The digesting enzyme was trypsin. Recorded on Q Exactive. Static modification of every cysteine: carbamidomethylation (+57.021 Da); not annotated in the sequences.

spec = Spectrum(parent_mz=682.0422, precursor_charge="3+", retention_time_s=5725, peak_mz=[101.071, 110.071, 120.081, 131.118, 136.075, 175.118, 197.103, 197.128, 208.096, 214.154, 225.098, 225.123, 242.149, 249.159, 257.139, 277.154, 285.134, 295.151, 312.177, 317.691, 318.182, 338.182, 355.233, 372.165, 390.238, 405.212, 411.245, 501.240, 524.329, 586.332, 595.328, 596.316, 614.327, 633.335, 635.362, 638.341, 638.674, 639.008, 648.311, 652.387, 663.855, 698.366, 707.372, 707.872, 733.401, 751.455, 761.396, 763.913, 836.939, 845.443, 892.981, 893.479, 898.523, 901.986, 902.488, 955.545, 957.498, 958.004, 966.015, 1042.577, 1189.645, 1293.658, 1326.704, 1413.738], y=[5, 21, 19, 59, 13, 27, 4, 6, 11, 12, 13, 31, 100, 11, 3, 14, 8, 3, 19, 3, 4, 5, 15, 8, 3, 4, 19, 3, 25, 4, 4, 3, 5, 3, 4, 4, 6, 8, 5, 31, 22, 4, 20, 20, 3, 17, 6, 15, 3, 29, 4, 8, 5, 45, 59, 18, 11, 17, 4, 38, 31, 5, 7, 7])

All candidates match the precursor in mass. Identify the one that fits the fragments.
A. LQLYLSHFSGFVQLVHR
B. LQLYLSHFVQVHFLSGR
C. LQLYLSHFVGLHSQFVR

Select A (LQLYLSHFSGFVQLVHR). In terms of matched b and y ions, the counts are 22 for A, 15 for B and 14 for C.

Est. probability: 0.99
Matched peaks:
ion	m/z
Imm-Q	101.071
Imm-H	110.071
Imm-F	120.081
Imm-Y	136.075
y1	175.118
int SH-CO	197.103
a2	214.154
int SH	225.098
b2-NH3	225.123
b2	242.149
int LY-CO	249.159
int HF-CO	257.139
int LY	277.154
int HF	285.134
y2-NH3	295.151
y2	312.177
y5-NH3++	318.182
int LSH	338.182
b3	355.233
int SHF	372.165
int LYL	390.238
int QLY	405.212
y3	411.245
int YLSH	501.240
y4	524.329
y10++	595.328
y5-NH3	635.362
y5	652.387
y11++	663.855
y12-H2O++	698.366
y12++	707.372
y12++ M+1	707.872
y6	751.455
y13++	763.913
y14++	845.443
y15-H2O++	892.981
y15-NH3++	893.479
y7	898.523
y15++	901.986
y15++ M+1	902.488
y8	955.545
y16-NH3++	957.498
y16-NH3++ M+1	958.004
y16++	966.015
y9	1042.577
y10	1189.645
b11	1293.658
y11	1326.704
y12	1413.738